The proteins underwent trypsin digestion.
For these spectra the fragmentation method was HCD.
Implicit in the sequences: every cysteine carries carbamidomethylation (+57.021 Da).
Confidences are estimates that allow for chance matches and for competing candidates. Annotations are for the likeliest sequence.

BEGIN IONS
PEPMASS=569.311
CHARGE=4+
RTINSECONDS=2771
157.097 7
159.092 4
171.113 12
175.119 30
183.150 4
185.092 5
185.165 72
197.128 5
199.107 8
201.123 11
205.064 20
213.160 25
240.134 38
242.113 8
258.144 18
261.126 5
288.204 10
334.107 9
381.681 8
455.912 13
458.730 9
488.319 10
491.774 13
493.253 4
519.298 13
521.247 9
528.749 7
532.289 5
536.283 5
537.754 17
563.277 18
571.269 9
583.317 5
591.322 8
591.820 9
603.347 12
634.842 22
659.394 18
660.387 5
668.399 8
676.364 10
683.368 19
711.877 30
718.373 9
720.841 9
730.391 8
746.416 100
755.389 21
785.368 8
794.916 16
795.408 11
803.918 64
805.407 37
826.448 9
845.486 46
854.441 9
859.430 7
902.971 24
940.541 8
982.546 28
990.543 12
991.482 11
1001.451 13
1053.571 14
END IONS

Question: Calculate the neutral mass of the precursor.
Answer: 2273.215 Da, which is the difference m/z − 1.00728 multiplied by 4.

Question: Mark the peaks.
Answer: y1 = 175.119; y6 = 659.394; y7 = 746.416; y8 = 845.486; y9 = 982.546; y9++ = 491.774; y10 = 1053.571; y12++ = 591.322; y13++ = 634.842; y14++ = 683.368; y14+++ = 455.912; y15++ = 711.877; y16++ = 755.389; y17++ = 803.918; y17+++ = 536.283; y18++ = 854.441; y19++ = 902.971; b2 = 213.160; b6 = 668.399; y17-H2O++ = 794.916; y17-NH3++ = 795.408; a2 = 185.165; internal PS-CO = 157.097; internal PT-CO = 171.113; internal PS = 185.092; internal PT = 199.107; internal EK-H2O = 240.134; internal PSG = 242.113; internal EK = 258.144; internal PSGAAH = 521.247; y12++ 13C = 591.820

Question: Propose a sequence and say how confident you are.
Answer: IVEKPTPSGPSGAAHVSGSQIVR
Chance of being right: 99%

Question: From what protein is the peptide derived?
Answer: Presequence protease, mitochondrial (Pitrm1, Q8K411), residues 817 to 839.